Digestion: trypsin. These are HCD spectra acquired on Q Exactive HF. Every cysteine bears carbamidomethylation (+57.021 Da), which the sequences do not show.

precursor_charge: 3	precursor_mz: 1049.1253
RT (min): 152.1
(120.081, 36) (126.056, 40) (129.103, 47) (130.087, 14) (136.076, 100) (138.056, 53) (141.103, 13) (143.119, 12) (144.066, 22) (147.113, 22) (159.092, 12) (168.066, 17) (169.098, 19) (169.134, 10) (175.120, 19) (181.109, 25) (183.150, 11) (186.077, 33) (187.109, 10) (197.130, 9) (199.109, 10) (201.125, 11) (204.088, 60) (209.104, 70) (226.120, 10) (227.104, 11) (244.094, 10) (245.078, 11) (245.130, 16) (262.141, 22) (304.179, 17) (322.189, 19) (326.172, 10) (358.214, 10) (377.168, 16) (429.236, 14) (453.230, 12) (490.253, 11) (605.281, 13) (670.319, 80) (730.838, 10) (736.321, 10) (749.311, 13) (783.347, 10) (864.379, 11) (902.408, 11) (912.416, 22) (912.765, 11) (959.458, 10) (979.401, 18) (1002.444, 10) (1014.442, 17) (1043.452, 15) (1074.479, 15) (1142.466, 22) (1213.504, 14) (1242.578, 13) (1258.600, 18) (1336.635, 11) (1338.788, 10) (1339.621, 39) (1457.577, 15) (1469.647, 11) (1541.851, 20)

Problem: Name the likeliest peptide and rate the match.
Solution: HALMTWGDKFSADEVDEAYDQMDIDDK, secure

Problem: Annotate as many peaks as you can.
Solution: 120.081 [F immonium]; 129.103 [y1-18]; 130.087 [y1-17]; 136.076 [Y immonium]; 147.113 [y1]; 159.092 [W immonium]; 181.109 [a2]; 209.104 [b2]; 244.094 [internal-DQ]; 245.078 [internal-DE]; 262.141 [y2]; 304.179 [b3-18]; 322.189 [b3]; 377.168 [y3]; 453.230 [b4]; 490.253 [y4]; 605.281 [y5]; 730.838 [b13^2+]; 736.321 [y6]; 864.379 [y7]; 902.408 [b16^2+]; 912.416 [b8]; 979.401 [y8]; 1002.444 [b18^2+]; 1043.452 [precursor-17^3+]; 1142.466 [y9]; 1213.504 [y10]; 1457.577 [y12]
Looks chimeric with: DNTEFDLLTVNETSVEPPADDGNSINSPR (3+, m/z 1049.51): 175.120 [y1]; 959.458 [y9]; 1074.479 [y10]; 1242.578 [y12]; 1339.621 [y13]